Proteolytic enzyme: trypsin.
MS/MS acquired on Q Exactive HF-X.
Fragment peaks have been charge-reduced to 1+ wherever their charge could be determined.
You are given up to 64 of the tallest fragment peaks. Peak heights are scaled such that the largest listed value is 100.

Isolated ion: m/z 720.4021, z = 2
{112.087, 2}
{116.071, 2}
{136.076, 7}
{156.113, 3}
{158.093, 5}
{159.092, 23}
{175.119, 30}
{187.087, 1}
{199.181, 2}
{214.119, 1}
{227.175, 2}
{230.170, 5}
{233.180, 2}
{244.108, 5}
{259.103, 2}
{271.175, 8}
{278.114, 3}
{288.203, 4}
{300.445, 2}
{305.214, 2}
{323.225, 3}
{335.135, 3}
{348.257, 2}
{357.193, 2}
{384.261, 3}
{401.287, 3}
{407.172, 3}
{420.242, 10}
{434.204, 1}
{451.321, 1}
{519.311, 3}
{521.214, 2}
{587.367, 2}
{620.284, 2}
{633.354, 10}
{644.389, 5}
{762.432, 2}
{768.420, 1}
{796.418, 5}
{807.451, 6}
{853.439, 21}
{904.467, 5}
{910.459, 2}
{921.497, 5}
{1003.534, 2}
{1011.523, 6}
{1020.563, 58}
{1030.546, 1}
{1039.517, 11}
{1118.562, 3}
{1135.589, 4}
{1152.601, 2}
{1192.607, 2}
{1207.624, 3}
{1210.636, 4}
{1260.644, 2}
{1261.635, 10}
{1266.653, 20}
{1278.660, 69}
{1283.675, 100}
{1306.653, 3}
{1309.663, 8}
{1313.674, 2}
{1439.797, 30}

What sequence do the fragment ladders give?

Precursor m/z 720.4021, charge 2+, neutral mass 1438.790 Da.

Take water plus a proton (19.018) as the start and read the y series from the C-terminus:
y1 175.119: +156.101 = R
y2 288.203: +113.084 = L/I
y3 401.287: +113.084 = L/I
y4 587.367: +186.080 = W
y5 644.389: +57.022 = G
y6 807.451: +163.062 = Y
y7 921.497: +114.046 = N
y8 1020.563: +99.066 = V
Whole peptide (MH+) minus the last y ion: 419.23 = D with the terminal +304.21

With a proton (1.007) as the starting point, the b ladder from the N-terminus reads:
b1 420.242: +419.235 = D with the terminal +304.21
b2 519.311: +99.069 = V
b3 633.354: +114.043 = N
b4 796.418: +163.064 = Y
b5 853.439: +57.021 = G
b6 1039.517: +186.078 = W
b7 1152.601: +113.084 = L/I
From the last b ion to the whole peptide (MH+, less water): 269.19 = maybe L/I + R; order not shown

Assigned peptide [+304.2071]-DVNYGWIIR, theoretical mass 1438.789 Da. Caveat: nothing in these steps tells L from I.

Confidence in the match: 0.99
Peaks accounted for: y1 175.119; y2 288.203; y3 401.287; y4 587.367; y5 644.389; y6 807.451; y7 921.497; y8 1020.563; b1 420.242; b2 519.311; b3 633.354; b4 796.418; b5 853.439; b6 1039.517; b7 1152.601; y1-NH3 158.093; y2-NH3 271.175; y3-NH3 384.261; y7-NH3 904.467; y8-NH3 1003.534; a4 768.420; a6 1011.523; p 1439.797; int II-CO 199.181; int VN 214.119; int II 227.175; int GW 244.108; int NY 278.114; int NYG 335.135; int GWI 357.193; int YGW 407.172; int VNYG 434.204; int NYGW 521.214; immonium R-NH3 112.087; immonium Y 136.076; immonium W 159.092; intact tag 305.214